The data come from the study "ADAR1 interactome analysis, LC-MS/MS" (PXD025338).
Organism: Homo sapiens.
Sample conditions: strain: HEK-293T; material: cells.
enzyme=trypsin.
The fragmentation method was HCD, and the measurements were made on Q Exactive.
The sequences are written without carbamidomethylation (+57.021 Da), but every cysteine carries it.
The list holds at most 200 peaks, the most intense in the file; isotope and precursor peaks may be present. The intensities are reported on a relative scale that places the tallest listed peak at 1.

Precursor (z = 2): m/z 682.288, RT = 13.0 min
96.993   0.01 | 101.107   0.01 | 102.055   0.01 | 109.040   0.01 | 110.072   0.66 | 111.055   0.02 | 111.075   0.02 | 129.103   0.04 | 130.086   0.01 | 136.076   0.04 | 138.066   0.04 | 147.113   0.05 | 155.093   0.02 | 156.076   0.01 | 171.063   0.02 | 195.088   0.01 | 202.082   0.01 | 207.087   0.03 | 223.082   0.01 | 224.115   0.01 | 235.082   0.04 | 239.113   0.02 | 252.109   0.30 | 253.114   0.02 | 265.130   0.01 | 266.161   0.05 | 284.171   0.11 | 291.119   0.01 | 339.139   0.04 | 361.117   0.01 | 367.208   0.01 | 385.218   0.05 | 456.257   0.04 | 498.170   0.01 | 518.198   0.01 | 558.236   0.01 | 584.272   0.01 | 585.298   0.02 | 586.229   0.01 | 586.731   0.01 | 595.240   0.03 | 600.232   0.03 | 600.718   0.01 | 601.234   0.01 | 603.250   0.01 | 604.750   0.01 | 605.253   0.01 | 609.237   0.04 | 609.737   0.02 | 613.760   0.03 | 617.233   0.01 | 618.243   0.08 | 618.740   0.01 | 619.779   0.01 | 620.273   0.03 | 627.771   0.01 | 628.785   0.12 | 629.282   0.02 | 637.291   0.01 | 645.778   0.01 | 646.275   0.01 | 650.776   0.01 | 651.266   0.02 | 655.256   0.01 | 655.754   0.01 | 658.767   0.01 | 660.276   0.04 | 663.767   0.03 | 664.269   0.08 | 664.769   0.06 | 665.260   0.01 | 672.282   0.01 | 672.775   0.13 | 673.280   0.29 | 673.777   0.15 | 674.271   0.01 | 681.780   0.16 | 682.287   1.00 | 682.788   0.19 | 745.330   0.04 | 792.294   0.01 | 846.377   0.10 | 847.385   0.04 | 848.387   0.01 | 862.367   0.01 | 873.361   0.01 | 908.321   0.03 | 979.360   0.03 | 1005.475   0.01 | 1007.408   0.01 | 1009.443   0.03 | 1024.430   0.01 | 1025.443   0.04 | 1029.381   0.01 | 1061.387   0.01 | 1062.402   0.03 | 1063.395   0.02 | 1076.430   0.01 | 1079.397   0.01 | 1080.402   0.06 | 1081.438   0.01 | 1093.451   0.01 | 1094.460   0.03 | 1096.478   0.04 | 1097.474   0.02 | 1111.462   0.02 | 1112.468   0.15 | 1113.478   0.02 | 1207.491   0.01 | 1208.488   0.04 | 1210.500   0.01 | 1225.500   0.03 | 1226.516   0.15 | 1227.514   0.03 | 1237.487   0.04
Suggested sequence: not identified
Neutral mass: 1362.561 Da